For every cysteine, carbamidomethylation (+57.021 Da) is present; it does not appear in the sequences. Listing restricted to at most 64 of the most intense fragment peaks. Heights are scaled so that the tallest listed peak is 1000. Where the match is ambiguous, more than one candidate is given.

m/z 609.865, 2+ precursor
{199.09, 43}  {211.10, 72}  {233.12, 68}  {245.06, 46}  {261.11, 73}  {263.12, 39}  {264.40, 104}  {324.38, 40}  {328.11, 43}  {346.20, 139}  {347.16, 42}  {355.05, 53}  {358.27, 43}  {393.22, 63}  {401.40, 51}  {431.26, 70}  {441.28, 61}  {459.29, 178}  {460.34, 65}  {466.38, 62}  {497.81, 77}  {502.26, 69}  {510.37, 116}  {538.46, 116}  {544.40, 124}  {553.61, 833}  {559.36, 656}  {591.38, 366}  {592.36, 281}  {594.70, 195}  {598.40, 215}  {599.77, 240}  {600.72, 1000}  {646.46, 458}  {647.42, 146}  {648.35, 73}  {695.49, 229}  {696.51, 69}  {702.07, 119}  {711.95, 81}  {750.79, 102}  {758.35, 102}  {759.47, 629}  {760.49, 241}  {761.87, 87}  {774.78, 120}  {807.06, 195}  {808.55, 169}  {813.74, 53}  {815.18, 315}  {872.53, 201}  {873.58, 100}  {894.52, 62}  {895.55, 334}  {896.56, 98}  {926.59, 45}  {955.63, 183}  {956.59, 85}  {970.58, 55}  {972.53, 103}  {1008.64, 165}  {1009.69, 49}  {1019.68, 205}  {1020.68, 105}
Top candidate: LPISLTNTDLK[Label:2H(4)] [confident]
Modifications: a SILAC label on K11 | Chemical formula: C54H91[2H]4N13O18 | Monoisotopic mass: 1217.7169 Da | Matched intensity: 33% | Bond coverage: 6 of 10 | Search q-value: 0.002 | Protein: Mediator of RNA polymerase II transcription subunit 16 (MED16, Q9Y2X0) | Location: 359-369 | Organism: Homo sapiens
Fragment matches: 211.10 b2, 264.40 y2, 324.38 b3, 393.22 b4-18, 553.61 y10(2+), 600.72 p-18(2+), 695.49 y6, 696.51 y6+i, 808.55 y7, 895.55 y8, 896.56 y8+i, 955.63 b9, 956.59 b9+i, 1008.64 y9, 1009.69 y9+i

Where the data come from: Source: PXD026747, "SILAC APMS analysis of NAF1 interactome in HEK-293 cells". Sample: Homo sapiens. Affinity purification of GFP-tagged H/ACA RNP proteins (NAF1, NHP2, GAR1) from inducible HEK293 cells with SILAC labelling against control cells without the tagged protein. The aim is to map the interactome and the assembly intermediates of box H/ACA RNPs. The sample: strain: Flp-In T-REx 293; material: cells; time: 3 h induction. Peptides were generated by digestion with trypsin. Instrument of acquisition: LTQ Orbitrap Elite. The fragment scans are low resolution (about ±0.5 m/z).